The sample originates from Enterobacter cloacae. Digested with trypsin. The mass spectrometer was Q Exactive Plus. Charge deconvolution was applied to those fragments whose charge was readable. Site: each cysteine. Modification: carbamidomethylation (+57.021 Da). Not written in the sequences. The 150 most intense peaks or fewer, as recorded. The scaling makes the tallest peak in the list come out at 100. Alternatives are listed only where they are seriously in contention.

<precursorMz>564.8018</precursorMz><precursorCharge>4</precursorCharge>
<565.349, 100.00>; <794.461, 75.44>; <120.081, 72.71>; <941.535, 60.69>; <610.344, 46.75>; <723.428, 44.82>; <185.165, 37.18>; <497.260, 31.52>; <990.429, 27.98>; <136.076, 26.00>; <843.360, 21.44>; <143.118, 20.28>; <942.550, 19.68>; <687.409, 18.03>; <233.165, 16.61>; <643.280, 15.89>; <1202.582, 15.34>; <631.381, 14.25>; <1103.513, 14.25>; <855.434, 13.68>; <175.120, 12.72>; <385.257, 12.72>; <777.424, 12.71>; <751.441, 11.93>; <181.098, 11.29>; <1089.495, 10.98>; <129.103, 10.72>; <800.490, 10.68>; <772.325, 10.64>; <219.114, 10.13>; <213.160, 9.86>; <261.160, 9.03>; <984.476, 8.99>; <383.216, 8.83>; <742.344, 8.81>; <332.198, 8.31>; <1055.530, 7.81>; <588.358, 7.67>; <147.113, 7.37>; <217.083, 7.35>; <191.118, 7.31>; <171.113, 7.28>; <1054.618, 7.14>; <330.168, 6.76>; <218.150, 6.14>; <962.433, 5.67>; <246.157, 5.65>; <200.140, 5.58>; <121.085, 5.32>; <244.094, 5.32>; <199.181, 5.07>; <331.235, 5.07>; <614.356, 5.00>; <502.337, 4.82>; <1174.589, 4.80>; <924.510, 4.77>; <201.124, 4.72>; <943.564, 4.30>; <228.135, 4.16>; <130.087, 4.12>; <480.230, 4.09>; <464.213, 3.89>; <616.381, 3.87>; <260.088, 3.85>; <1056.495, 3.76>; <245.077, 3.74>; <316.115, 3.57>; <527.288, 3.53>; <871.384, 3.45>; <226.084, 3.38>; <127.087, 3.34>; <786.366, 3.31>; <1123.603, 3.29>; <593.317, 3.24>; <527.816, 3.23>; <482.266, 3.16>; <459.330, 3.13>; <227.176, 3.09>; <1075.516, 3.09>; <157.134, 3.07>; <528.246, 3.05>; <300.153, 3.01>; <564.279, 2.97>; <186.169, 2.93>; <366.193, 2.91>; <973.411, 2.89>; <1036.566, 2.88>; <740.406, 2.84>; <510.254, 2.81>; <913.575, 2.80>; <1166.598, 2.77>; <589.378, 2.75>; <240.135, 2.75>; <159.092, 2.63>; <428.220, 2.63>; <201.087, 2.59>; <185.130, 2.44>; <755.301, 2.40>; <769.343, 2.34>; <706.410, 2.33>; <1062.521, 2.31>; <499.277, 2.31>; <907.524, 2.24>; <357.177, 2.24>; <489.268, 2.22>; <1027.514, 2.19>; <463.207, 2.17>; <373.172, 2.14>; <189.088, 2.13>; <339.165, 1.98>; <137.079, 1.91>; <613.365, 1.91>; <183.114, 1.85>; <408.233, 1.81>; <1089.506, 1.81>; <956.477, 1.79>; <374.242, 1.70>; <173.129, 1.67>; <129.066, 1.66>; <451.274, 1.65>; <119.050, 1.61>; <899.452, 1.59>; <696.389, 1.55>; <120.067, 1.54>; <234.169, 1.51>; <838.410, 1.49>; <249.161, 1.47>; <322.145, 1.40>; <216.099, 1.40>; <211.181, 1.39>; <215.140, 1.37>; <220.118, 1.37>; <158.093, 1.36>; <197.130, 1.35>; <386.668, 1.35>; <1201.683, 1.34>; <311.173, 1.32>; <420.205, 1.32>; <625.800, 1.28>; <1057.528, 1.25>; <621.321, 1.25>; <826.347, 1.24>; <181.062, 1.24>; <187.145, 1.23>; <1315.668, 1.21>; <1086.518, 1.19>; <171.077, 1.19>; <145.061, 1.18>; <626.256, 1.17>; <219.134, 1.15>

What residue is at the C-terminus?
Arginine [R].

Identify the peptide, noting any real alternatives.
{"LVNREQDEAFIFALLNHAR": 0.99}

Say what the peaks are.
175.120 (y1); 246.157 (y2); 383.216 (y3); 497.260 (y4); 610.344 (y5); 723.428 (y6); 794.461 (y7); 941.535 (y8); 1054.618 (y9); 527.816 (y9^2); 1201.683 (y10); 213.160 (b2); 740.406 (b6); 855.434 (b7); 428.220 (b7^2); 984.476 (b8); 1202.582 (b10); 1315.668 (b11); 158.093 (y1-17); 366.193 (y3-17); 480.230 (y4-17); 593.317 (y5-17); 924.510 (y8-17); 838.410 (b7-17); 185.165 (a2); 956.477 (a8); 1174.589 (a10); 157.134 (internal AL-28); 185.130 (internal AL); 191.118 (internal AF-28); 199.181 (internal LL-28); 200.140 (internal LN-28); 201.087 (internal EA); 216.099 (internal QD-28); 217.083 (internal DE-28); 219.114 (internal AF); 227.176 (internal LL); 228.135 (internal LN); 233.165 (internal FI-28); 244.094 (internal QD); 245.077 (internal DE); 261.160 (internal FI); 316.115 (internal DEA); 332.198 (internal AFI); 120.081 (immonium F); 121.085 (immonium F M+1); 186.169 (a2 M+1); 220.118 (internal AF M+1); 234.169 (internal FI-28 M+1)